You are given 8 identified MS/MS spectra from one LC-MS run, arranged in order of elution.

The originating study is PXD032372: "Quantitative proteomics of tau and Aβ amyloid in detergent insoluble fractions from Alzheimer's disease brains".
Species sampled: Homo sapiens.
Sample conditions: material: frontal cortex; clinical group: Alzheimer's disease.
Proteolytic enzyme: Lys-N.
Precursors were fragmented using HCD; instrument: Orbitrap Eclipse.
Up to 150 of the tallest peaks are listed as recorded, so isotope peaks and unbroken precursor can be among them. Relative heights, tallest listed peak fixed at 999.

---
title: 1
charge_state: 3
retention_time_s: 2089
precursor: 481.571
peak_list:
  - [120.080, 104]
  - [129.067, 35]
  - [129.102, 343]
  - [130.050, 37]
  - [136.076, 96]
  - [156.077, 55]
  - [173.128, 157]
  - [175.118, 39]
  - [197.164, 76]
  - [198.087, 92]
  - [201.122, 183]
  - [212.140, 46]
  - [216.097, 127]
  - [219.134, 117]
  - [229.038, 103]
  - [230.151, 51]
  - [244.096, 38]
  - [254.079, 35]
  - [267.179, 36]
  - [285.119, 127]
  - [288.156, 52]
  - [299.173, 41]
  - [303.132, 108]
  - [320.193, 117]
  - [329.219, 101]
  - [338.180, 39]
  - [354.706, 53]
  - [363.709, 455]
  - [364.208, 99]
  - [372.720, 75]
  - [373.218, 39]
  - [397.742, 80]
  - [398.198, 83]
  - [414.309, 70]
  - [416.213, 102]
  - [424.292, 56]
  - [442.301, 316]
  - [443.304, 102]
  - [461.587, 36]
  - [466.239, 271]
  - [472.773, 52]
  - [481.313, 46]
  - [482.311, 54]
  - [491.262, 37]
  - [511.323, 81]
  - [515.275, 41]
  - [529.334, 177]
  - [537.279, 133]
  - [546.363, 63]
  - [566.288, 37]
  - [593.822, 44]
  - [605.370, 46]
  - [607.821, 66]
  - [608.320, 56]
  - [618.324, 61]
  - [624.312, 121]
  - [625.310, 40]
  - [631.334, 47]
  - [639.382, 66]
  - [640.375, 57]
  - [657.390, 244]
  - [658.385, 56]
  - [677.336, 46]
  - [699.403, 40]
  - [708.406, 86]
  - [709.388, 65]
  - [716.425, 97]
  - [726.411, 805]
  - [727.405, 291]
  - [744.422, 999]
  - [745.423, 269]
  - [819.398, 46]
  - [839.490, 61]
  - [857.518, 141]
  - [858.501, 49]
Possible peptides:
#1 KINFDSNSAYRQ (confidence 90%)
Organism: Homo sapiens
Stretches of unproven order: K1-D5, S6-N7, Y10-Q12
Annotation: y3 466.239, y4 537.279, y5 624.312, imm(F) 120.080, imm(Y) 136.076, b5 618.324, b7 819.398, y5+i 625.310, y1-NH3 130.050, y1-H2O 129.067
Likely co-fragmented peptide: KTVISQSLS, 2+, precursor 481.78. Ions: y2 219.134, b2 230.151, b3 329.219, b4 442.301, b5 529.334, b6 657.390, b7 744.422

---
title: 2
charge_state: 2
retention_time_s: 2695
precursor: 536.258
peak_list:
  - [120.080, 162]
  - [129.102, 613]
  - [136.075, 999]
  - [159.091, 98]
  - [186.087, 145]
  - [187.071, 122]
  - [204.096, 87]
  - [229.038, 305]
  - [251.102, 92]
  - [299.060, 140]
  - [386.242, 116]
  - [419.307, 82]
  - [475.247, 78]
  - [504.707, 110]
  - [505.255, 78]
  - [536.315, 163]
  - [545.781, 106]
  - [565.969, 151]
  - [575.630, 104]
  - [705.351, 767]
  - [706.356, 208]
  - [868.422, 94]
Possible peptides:
#1 KSAVGFDYQG (confidence 90%)
Organism: Homo sapiens
Stretches of unproven order: K1-V4, G5-D7, Q9-G10
Annotation: imm(Y) 136.075, b7 705.351, b7+i 706.356, imm(F) 120.080, y2-H2O 186.087, y2-NH3 187.071, b4 386.242, b8 868.422, y2 204.096

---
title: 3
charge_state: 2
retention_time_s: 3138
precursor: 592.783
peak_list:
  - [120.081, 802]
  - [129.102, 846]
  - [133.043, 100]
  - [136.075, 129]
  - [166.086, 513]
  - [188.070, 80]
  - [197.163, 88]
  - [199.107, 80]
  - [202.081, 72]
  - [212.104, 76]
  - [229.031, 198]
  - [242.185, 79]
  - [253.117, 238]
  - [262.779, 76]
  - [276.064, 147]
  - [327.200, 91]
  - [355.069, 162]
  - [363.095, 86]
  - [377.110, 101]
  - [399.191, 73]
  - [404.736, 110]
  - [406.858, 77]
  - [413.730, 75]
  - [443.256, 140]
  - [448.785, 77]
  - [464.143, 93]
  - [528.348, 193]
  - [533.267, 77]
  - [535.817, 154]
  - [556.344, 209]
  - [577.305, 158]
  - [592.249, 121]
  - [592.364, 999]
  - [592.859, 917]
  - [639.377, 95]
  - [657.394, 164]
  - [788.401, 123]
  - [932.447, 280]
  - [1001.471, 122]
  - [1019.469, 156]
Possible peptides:
#1 KISNITC(cam)DSF (confidence 99%)
Organism: Homo sapiens
Stretches of unproven order: K1-I2, S3-N4, C7-D8
Annotation: imm(F) 120.081, y1 166.086, b8 932.447, y2 253.117, b5 556.344, a5 528.348, b6 657.394, b9 1019.469, internal-C(cam)D 276.064, b4 443.256, b9-H2O 1001.471, internal-TC(cam)D 377.110, imm(C(cam)) 133.043, b6-H2O 639.377, internal-TC(cam)DS 464.143, internal-C(cam)DS 363.095, b2 242.185, internal-SN 202.081

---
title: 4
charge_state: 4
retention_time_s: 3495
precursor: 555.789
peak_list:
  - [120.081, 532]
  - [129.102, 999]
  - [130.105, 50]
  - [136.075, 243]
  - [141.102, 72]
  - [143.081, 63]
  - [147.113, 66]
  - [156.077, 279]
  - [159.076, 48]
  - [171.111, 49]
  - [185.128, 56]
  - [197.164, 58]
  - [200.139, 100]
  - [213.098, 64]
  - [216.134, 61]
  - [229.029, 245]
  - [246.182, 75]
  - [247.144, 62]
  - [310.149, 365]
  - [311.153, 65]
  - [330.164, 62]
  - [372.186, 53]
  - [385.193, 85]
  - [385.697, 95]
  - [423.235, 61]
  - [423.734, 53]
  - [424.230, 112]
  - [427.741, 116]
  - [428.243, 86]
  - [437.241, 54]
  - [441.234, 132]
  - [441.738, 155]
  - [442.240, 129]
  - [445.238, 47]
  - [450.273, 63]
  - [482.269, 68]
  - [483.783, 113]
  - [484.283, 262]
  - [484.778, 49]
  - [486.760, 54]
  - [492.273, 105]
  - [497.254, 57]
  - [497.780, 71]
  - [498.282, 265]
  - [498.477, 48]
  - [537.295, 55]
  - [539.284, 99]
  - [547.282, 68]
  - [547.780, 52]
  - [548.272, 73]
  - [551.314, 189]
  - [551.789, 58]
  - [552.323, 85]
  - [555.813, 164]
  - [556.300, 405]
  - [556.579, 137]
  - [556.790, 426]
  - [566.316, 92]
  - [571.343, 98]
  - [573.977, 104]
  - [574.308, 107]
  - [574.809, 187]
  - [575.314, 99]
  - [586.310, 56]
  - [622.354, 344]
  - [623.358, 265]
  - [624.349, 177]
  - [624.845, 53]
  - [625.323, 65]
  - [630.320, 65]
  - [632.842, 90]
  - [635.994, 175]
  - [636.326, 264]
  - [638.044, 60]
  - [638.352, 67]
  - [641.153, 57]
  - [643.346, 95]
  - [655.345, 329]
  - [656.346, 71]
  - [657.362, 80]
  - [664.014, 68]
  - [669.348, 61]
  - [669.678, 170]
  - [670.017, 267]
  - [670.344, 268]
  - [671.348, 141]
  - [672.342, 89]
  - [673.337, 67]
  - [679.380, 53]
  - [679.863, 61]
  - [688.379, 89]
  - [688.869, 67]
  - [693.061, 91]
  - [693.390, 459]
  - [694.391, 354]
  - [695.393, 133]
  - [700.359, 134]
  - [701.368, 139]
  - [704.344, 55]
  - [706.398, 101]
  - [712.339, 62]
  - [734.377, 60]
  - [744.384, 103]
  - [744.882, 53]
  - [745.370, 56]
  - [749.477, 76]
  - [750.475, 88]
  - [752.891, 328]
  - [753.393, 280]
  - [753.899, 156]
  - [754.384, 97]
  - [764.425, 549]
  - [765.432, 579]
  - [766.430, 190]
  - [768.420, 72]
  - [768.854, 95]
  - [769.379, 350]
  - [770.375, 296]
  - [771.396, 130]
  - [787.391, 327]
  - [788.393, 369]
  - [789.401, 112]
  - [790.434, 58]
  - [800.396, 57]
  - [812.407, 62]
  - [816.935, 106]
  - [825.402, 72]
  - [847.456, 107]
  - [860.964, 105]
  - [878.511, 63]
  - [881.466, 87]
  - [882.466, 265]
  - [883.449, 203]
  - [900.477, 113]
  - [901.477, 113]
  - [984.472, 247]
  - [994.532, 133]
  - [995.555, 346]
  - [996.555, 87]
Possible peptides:
#1 KLTDIINNDHENVKYLPGH (confidence 90%)
Organism: Homo sapiens
Stretches of unproven order: K1-I5, N7-N12, V13-Y15
Annotation: y3 310.149, y1 156.077, b17³⁺ 670.017, imm(Y) 136.075, b4-NH3 441.234, b5 571.343, y13²⁺ 768.854, y14²⁺ 825.402, y3+i 311.153, y2 213.098, y4 423.235, b13-NH3²⁺ 745.370, b12²⁺ 704.344

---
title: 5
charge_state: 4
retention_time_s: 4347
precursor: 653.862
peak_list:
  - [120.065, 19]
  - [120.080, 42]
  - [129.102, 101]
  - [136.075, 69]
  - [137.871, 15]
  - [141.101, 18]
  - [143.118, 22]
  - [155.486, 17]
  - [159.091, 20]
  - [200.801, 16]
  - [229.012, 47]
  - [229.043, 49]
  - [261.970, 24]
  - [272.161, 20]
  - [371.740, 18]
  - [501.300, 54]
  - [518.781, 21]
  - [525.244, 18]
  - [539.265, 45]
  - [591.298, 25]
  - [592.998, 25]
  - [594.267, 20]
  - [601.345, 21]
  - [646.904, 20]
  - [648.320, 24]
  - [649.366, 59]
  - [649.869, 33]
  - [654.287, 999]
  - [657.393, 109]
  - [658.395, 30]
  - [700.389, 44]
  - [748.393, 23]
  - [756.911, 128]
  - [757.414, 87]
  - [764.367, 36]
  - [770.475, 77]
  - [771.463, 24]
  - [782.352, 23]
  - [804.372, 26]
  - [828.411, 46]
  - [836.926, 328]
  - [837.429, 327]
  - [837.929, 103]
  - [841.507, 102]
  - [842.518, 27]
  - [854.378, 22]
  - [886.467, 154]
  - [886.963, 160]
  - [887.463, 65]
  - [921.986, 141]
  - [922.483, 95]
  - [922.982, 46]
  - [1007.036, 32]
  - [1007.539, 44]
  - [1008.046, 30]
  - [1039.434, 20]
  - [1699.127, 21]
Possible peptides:
#1 KTTGLVGLAVC(cam)NTPHERLRILYT (confidence 90%)
Organism: Homo sapiens
Stretches of unproven order: K1-L5, N12-T13, P14-Y22
Annotation: y13²⁺ 836.926, y13²⁺+i 837.429, y14²⁺+i 886.963, y14²⁺ 886.467, y15²⁺ 921.986, y12²⁺ 756.911, b7 657.393, y13²⁺+2i 837.929, b9 841.507, y15²⁺+i 922.483, y12²⁺+i 757.414, b8 770.475, imm(Y) 136.075, y14²⁺+2i 887.463, y10²⁺ 649.366, b5 501.300, y15²⁺+2i 922.982, y13-NH3²⁺ 828.411, y17²⁺+i 1007.539, y10²⁺+i 649.869, y17²⁺ 1007.036, b7+i 658.395, y17²⁺+2i 1008.046, b9+i 842.518, y12-NH3²⁺ 748.393, internal-TGL 272.161, y1 120.065

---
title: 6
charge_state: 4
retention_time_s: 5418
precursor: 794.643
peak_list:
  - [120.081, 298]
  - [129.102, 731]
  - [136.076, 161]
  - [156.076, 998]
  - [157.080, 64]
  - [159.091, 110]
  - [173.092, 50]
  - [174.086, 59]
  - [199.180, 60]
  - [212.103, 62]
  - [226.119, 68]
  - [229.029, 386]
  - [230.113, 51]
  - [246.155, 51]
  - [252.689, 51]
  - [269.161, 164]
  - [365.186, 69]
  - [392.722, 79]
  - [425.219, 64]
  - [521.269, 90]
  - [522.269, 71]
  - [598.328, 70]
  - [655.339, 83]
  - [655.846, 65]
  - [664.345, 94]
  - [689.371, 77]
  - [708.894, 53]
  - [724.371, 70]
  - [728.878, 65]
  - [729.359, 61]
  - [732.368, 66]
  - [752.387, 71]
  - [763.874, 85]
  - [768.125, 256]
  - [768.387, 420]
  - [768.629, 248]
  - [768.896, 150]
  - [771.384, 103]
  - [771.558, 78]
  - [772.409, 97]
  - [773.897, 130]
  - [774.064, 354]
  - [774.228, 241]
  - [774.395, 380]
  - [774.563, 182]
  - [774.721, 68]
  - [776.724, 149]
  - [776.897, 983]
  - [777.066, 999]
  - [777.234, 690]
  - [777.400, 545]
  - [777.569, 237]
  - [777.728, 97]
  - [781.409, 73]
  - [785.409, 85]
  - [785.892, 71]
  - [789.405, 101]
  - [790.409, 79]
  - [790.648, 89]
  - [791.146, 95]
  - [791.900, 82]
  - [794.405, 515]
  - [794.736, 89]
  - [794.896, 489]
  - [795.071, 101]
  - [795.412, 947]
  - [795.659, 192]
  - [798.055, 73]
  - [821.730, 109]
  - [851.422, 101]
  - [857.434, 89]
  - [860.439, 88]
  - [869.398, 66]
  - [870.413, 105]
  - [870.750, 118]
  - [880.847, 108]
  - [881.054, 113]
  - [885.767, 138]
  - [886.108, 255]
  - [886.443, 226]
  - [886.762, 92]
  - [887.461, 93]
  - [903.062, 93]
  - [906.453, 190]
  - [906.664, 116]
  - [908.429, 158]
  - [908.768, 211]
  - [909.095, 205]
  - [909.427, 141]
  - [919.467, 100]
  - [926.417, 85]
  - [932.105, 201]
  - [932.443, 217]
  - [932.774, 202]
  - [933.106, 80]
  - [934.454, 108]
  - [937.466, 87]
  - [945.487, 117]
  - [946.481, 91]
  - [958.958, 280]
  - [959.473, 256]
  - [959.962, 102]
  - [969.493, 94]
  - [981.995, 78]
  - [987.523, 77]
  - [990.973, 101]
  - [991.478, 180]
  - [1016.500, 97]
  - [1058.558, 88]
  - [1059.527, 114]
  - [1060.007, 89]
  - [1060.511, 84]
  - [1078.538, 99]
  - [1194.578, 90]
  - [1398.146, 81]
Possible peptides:
#1 KTAGYPNVNIHNFTTSWRDGMAFNALIH (confidence 90%)
Organism: Homo sapiens
Stretches of unproven order: T2-Y5, P6-N7, V8-N9, T14-F23
Annotation: y1 156.076, imm(F) 120.081, y23³⁺+i 886.108, y23³⁺+2i 886.443, b25³⁺+i 932.443, b24³⁺+i 908.768, b24³⁺+2i 909.095, b25³⁺+2i 932.774, b25³⁺ 932.105, y17²⁺+i 991.478, y2 269.161, imm(Y) 136.076, b24³⁺ 908.429, b24³⁺+3i 909.427, y23³⁺ 885.767, b23³⁺+i 870.750, b9 945.487, imm(W) 159.091, b23³⁺ 870.413, y17²⁺ 990.973, y15-H2O²⁺ 851.422, y27³⁺ 1016.500, b5 521.269, b10 1058.558, b12²⁺ 655.339, b25³⁺+3i 933.106, b7 732.368, b13²⁺ 728.878, b12²⁺+i 655.846, y1+i 157.080, internal-TAG-H2O 212.103, internal-TAG 230.113

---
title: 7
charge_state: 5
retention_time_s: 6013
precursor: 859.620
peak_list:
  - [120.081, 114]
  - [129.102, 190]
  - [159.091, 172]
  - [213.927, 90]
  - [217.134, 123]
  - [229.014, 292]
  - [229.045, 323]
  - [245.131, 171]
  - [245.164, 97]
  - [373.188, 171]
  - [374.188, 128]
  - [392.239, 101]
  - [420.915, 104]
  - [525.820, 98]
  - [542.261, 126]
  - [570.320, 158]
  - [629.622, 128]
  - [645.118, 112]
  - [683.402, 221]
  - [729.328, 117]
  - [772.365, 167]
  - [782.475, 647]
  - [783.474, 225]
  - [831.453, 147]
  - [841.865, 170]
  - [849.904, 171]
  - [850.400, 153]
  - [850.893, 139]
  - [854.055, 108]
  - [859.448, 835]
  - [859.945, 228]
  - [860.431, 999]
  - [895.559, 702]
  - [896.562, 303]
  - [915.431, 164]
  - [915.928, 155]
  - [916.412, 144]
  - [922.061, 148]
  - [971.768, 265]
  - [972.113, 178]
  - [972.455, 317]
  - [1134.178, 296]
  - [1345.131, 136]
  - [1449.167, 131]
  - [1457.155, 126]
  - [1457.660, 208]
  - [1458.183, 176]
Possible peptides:
#1 KAGDVVLVIPFQNPEEQDEGWLMGVKESDWNQHKELE (confidence 90%)
Organism: Homo sapiens
Stretches of unproven order: K1-V6, P10-N13, P14-D18, E19-L22, G24-D29, W30-E37
Annotation: b9 895.559, b8 782.475, b9+i 896.562, y24³⁺ 971.768, b8+i 783.474, b7 683.402, y24²⁺+i 1457.660, imm(W) 159.091, internal-LM 245.131, internal-PFQ 373.188, y14²⁺ 849.904, y19³⁺ 772.365, y15²⁺ 915.431, b6 570.320, y15²⁺+i 915.928, y14²⁺+i 850.400, y24²⁺ 1457.155, y8²⁺ 542.261, b3-H2O²⁺ 120.081

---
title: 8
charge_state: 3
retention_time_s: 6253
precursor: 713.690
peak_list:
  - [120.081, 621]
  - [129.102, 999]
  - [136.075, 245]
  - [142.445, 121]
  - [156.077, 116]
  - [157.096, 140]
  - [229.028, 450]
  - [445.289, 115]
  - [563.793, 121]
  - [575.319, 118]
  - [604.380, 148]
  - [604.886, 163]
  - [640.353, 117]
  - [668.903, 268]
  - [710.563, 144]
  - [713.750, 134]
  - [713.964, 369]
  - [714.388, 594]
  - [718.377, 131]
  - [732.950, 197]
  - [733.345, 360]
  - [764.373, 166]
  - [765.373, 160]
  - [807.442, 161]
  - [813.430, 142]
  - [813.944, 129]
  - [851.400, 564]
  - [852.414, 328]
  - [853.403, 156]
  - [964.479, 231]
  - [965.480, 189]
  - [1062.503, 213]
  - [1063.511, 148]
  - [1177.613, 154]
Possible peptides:
#1 KC(cam)VDMVISELISTVRQC(cam)T (confidence 90%)
Organism: Homo sapiens
Stretches of unproven order: K1-V6, I7-E9, T13-T18
Annotation: y7 851.400, b6 733.345, y8 964.479, b9 1062.503, y8+i 965.480, y6 764.373, y6+i 765.373, b9+i 1063.511